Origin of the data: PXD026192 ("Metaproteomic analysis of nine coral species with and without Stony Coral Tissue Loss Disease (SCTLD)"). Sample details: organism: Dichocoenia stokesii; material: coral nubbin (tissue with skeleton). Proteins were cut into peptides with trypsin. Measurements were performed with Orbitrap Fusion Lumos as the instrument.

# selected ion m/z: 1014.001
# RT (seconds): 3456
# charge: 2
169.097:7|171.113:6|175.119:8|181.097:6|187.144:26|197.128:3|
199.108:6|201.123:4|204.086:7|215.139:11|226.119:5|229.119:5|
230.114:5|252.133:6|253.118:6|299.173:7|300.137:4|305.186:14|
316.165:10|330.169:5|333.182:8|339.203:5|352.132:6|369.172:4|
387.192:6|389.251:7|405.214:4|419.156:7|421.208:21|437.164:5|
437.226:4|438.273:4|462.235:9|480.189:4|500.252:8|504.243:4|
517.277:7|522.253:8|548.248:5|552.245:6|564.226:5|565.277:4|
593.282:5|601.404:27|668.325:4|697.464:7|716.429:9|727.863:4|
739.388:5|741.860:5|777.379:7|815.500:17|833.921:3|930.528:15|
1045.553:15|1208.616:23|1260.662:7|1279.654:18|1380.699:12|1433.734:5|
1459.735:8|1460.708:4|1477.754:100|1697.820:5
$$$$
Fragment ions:
m/z 171.113: internal PT-CO
m/z 175.119: y1
m/z 181.097: internal PT-H2O
m/z 187.144: internal TI-CO
m/z 197.128: internal TI-H2O
m/z 199.108: internal PT
m/z 201.123: b2
m/z 215.139: internal TI
m/z 229.119: internal DL
m/z 330.169: b3
m/z 387.192: b4
m/z 389.251: y3
m/z 601.404: y5
m/z 716.429: y6
m/z 739.388: y13^2
m/z 815.500: y7
m/z 930.528: y8
m/z 1045.553: y9
m/z 1208.616: y10
m/z 1279.654: y11
m/z 1380.699: y12
m/z 1459.735: y13-H2O
m/z 1477.754: y13
Candidates:
1. SIEGYPTAYDDVDLVTIR: 99%
Mods: none; Formula: C90H139N21O32; Matched intensity: 57%; Bonds covered: 14 of 17; Stretches of unproven order: S1-I2, L14-V15, T16-I17